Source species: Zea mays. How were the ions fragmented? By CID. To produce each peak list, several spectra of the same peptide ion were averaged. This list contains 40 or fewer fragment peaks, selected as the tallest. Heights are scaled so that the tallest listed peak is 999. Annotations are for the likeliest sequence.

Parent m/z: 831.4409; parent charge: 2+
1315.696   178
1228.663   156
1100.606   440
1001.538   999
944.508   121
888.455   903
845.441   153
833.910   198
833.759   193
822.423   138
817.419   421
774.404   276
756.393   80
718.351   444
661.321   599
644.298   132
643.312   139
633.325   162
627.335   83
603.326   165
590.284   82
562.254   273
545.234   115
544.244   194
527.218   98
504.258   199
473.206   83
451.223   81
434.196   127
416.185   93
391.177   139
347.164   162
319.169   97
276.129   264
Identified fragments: 391.177 (y3 +DEK), 504.258 (y4 +L), 603.326 (y5 +V), 718.351 (y6 +D), 817.419 (y7 +V), 888.455 (y8 +A), 1001.538 (y9 +I), 1100.606 (y10 +V), 1228.663 (y11 +Q), 1315.696 (y12 +S), 276.129 (b3 +AFG), 347.164 (b4 +A), 434.196 (b5 +S), 562.254 (b6 +Q), 661.321 (b7 +V), 774.404 (b8 +I), 845.441 (b9 +A), 944.508 (b10 +V), 416.185 (b5-H2O), 544.244 (b6-H2O), 643.312 (b7-H2O), 644.298 (b7-NH3), 756.393 (b8-H2O), 319.169 (a4), 633.325 (a7), 822.423 (precursor-H2O++)
Proposed sequence: AFGASQVIAVDVLDEK
Match probability: 0.99
Not ruled out: none close
Elemental formula: C74H120N18O25
Bonds covered: 11 of 15
Stretches of unproven order: A1-G3, D14-K16